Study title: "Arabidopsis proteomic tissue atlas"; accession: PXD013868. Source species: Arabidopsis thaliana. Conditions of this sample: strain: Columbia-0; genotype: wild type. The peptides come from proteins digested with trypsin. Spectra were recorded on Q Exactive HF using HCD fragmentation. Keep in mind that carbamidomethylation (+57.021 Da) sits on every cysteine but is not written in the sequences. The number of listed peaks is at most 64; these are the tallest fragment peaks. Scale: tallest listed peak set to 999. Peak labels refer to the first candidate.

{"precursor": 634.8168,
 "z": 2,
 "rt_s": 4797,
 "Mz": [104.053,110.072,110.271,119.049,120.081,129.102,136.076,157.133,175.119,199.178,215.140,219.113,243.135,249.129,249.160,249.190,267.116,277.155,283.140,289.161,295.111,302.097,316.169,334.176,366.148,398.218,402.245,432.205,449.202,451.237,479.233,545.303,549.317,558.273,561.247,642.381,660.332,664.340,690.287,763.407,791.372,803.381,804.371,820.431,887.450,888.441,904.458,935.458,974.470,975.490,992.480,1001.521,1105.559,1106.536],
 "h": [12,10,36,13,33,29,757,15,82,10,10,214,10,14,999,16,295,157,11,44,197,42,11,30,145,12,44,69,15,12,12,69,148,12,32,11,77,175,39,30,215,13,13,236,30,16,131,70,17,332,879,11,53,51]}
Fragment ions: a2 = 249.160; y9 = 992.480; immonium Y = 136.076; y7 = 820.431; y5 = 664.340; b2 = 277.155; y4 = 549.317; y1 = 175.119; y8 = 935.458; y10 = 1105.559; y3 = 402.245; y2 = 289.161; immonium F = 120.081; y6 = 763.407; b3 = 334.176; y9-H2O = 974.470; b4 = 449.202; b3-H2O = 316.169
Peptide: YIGN[+0.9840]GVDFLNR
ID confidence: confident, 99%
Other contenders: none in contention
Modifications: deamidation on N4
Elemental formula: C57H85N15O18
Monoisotopic mass: 1267.6197 Da
Mass error: -0.5 ppm
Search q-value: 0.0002
Measured neutral mass: 1267.619 Da
Stretches of unproven order: none